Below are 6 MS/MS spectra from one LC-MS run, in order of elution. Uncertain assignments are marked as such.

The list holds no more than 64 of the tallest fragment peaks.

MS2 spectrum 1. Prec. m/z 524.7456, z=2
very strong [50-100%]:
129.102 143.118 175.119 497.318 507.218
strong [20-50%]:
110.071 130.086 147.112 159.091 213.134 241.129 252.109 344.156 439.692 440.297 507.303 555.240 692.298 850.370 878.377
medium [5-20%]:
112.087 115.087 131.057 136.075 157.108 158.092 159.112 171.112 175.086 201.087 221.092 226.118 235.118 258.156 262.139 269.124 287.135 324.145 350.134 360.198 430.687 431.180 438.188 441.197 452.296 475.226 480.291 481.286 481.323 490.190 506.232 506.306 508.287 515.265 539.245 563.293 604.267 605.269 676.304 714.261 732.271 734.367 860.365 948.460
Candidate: GIW(+15.99)HNYDK 70%; alternatively other 30%
Precursor neutral mass: 1047.477 Da
Explained peaks: y1+ (147.112); y2+ (262.139); y4+ (539.245); y5+ (676.304); y6+ (878.377); y6++ (439.692); b2+ (171.112); y1-H2O+ (129.102); y1-NH3+ (130.086); y6-H2O+ (860.365); y6-H2O++ (430.687); y6-NH3++ (431.180); a2+ (143.118); H immonium (110.071); Y immonium (136.075); W immonium (159.091)

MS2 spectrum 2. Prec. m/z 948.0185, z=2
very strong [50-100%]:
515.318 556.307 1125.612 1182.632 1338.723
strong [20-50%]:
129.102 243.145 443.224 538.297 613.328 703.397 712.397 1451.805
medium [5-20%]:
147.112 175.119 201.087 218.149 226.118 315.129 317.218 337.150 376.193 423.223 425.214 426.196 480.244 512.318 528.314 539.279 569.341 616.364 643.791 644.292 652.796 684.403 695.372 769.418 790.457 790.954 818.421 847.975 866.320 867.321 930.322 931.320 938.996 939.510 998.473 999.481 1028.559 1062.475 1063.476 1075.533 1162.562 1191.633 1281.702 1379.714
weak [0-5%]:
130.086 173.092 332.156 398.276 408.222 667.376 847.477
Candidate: AENKIGVGPPLDSTPTVAK via the M+1 peak 99%
Protein match: Titin (TTN, Q8WZ42)
Precursor neutral mass: 1894.022 Da (M+1 peak)
Explained peaks: y1+ (147.112); y2+ (218.149); y3+ (317.218); y5+ (515.318); y6+ (616.364); y7+ (703.397); y8+ (818.421); y10+ (1028.559); y11+ (1125.612); y12+ (1182.632); y13+ (1281.702); y14+ (1338.723); y15+ (1451.805); y16++ (790.457); y17++ (847.477); b2+ (201.087); b3+ (315.129); b4+ (443.224); b5+ (556.307); b6+ (613.328); b7+ (712.397); b8+ (769.418); b12+ (1191.633); b14+ (1379.714); y1-H2O+ (129.102); y1-NH3+ (130.086); b4-H2O+ (425.214); b4-NH3+ (426.196); b5-H2O+ (538.297); b5-NH3+ (539.279); b7-NH3+ (695.372); a2+ (173.092); a5+ (528.314); a7+ (684.403); p-NH3++ (938.996); int(NK) (243.145); int(KIGV) (398.276); int(PPLD) (423.223); y16++ isotope (790.954); y17++ isotope (847.975)

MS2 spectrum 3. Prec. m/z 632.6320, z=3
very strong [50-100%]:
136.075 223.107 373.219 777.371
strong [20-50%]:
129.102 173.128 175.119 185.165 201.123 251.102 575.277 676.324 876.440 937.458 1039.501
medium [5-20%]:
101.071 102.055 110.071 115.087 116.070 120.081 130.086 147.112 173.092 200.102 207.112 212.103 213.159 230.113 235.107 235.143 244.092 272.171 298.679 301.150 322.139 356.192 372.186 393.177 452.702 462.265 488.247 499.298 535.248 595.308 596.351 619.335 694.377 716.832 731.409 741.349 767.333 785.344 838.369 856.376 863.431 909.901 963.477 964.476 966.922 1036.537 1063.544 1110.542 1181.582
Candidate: SYAYTQAAYVTTSDPTR via the M+1 peak 99%
Protein match: Dystrophin (DMD, P11532)
Precursor neutral mass: 1894.874 Da (M+1 peak)
Explained peaks: y1+ (175.119); y3+ (373.219); y4+ (488.247); y5+ (575.277); y6+ (676.324); y7+ (777.371); y8+ (876.440); y9+ (1039.501); y10+ (1110.542); y11+ (1181.582); b2+ (251.102); b3+ (322.139); b7+ (785.344); b8+ (856.376); y3-NH3+ (356.192); b7-H2O+ (767.333); b8-H2O+ (838.369); a2+ (223.107); int(VT-CO) (173.128); int(QA) (200.102); int(VT) (201.123); int(YA-CO) (207.112); int(TQ-H2O) (212.103); int(TQ) (230.113); int(YA) (235.107); int(TQA) (301.150); int(TQAA) (372.186); int(YTQ) (393.177); Q immonium (101.071); Y immonium (136.075)

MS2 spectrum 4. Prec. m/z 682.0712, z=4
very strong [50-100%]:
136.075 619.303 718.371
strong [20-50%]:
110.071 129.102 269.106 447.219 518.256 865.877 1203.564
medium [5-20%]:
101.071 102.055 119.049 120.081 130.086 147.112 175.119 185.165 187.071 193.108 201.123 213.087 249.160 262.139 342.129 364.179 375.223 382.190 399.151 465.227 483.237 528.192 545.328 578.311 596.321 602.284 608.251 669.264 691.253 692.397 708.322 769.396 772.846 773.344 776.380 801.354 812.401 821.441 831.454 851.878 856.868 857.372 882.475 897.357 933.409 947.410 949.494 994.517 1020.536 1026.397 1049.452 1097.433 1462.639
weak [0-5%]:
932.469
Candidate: HMLTIKDC(+57.02)GFPDEGEYIVTAGQDK via the M+1 peak 99%
Protein match: Titin (TTN, Q8WZ42)
Precursor neutral mass: 2724.256 Da (M+1 peak)
Explained peaks: y1+ (147.112); y2+ (262.139); y4+ (447.219); y5+ (518.256); y6+ (619.303); y7+ (718.371); y8+ (831.454); y9+ (994.517); b2+ (269.106); b3+ (382.190); b4+ (483.237); b5+ (596.321); b10+ (1203.564); b10++ (602.284); b12++ (708.322); b13++ (772.846); b14++ (801.354); b15++ (865.877); b16++ (947.410); y1-H2O+ (129.102); y1-NH3+ (130.086); b3-H2O+ (364.179); b4-H2O+ (465.227); b5-H2O+ (578.311); b15-H2O++ (856.868); b15-NH3++ (857.372); int(EG) (187.071); int(VT) (201.123); int(PD) (213.087); int(PDE) (342.129); int(PDEG) (399.151); int(PDEGE) (528.192); int(PDEGEY) (691.253); Q immonium (101.071); E immonium (102.055); H immonium (110.071); F immonium (120.081); Y immonium (136.075); b13++ isotope (773.344)

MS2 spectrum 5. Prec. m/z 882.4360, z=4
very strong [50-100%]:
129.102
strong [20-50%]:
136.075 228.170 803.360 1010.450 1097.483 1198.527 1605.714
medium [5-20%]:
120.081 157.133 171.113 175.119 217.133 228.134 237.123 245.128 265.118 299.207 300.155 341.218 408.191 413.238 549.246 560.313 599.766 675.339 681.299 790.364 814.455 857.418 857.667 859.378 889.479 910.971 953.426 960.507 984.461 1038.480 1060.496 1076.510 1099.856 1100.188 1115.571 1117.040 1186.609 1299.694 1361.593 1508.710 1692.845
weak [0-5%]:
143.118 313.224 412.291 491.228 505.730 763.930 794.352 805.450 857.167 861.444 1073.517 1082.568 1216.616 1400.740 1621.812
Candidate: VKAIYDIERPDLITYEPFYTSGYDDKQER via the M+2 peak 99%
Protein match: Actin-binding LIM protein 1 (ABLIM1, O14639)
Precursor neutral mass: 3525.715 Da (M+2 peak)
Explained peaks: y1+ (175.119); y4+ (560.313); y5+ (675.339); y6+ (790.364); y7+ (953.426); y8+ (1010.450); y8++ (505.730); y9+ (1097.483); y9++ (549.246); y10+ (1198.527); y10++ (599.766); y11+ (1361.593); y11++ (681.299); y13+ (1605.714); y13++ (803.360); y25+++ (1038.480); y27+++ (1099.856); y28++++ (857.167); b2+ (228.170); b3+ (299.207); b4+ (412.291); b13++ (763.930); b14++ (814.455); b16++ (960.507); b18++ (1082.568); y13-H2O++ (794.352); b14-H2O++ (805.450); int(PF-CO) (217.133); int(TY-CO) (237.123); int(PF) (245.128); int(TY) (265.118); int(KAI) (313.224); int(PFY) (408.191); F immonium (120.081); Y immonium (136.075); y28++++ isotope (857.418); y28++++ 2nd isotope (857.667); y27+++ isotope (1100.188)

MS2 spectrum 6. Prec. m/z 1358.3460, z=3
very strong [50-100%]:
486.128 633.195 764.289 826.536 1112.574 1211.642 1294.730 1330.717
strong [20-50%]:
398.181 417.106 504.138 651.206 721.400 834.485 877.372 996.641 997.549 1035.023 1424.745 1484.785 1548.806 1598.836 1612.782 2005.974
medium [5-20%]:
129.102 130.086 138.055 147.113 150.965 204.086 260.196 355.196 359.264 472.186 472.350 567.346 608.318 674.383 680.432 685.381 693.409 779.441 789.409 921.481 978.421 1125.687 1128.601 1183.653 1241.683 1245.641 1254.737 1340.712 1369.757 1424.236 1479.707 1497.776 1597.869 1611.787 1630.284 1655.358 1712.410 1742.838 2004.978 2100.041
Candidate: C(+39.99)SEGSFLLTTFPRPVTVEPMDQLDDEEGLPEKLVIK 70%; alternatively other 30%
Precursor neutral mass: 4072.016 Da
Explained peaks: y1+ (147.113); y2+ (260.196); y3+ (359.264); y4+ (472.350); y7+ (826.536); y9+ (996.641); y10+ (1125.687); y11+ (1254.737); y12+ (1369.757); y12++ (685.381); y13+ (1484.785); y14+ (1597.869); y18++ (1035.023); y25++ (1424.236); y26++ (1497.776); y28++ (1598.836); y29++ (1655.358); b4+ (417.106); b5+ (504.138); b6+ (651.206); b7+ (764.289); b8+ (877.372); b9+ (978.421); b13+ (1479.707); b18+ (2004.978); y1-H2O+ (129.102); y1-NH3+ (130.086); b5-H2O+ (486.128); b6-H2O+ (633.195); int(PEK) (355.196); int(PMDQ) (472.186); int(PEKLV) (567.346); int(PEKLVI) (680.432); b18+ isotope (2005.974)

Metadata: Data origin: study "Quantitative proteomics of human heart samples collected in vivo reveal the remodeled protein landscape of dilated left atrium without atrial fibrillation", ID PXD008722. Sample organism: Homo sapiens. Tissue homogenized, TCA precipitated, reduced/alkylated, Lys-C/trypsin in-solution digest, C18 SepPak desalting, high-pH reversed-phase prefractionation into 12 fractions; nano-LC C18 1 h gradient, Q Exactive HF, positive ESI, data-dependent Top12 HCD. Conditions of this sample: material: right atrium biopsy; clinical group: mitral valve regurgitation; fraction: 11. The proteins had been digested by trypsin. MS2 fragmentation method: HCD.